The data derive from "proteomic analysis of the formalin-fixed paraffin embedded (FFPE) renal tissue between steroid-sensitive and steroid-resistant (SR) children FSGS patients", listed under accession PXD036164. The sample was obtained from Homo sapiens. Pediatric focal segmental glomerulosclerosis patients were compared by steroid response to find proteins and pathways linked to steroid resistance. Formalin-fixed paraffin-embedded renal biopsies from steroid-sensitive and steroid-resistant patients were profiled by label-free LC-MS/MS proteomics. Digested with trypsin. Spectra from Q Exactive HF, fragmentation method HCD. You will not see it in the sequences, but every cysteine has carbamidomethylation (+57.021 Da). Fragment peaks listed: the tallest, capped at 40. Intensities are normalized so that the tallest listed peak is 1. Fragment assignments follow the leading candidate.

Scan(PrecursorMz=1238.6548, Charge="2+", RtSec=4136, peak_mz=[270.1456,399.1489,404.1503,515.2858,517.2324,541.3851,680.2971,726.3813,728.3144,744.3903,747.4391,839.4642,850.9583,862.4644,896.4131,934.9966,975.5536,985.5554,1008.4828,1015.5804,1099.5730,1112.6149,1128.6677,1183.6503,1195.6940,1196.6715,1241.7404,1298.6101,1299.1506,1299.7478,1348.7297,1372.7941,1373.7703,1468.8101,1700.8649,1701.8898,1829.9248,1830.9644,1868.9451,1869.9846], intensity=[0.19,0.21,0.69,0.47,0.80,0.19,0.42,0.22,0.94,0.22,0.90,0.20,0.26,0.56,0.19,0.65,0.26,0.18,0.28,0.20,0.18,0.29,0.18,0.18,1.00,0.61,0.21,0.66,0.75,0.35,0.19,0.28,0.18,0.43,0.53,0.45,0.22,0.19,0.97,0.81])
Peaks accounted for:
404.15 → b3+
517.23 → b4+
680.30 → b5+
747.44 → y7-H2O+
985.56 → y9+
1008.48 → b8+
1195.69 → y11+
1468.81 → y14+
Peptide: [+27.9949]-M[+15.9949]LDLYSQISSVPIGYSHPALLK (40%)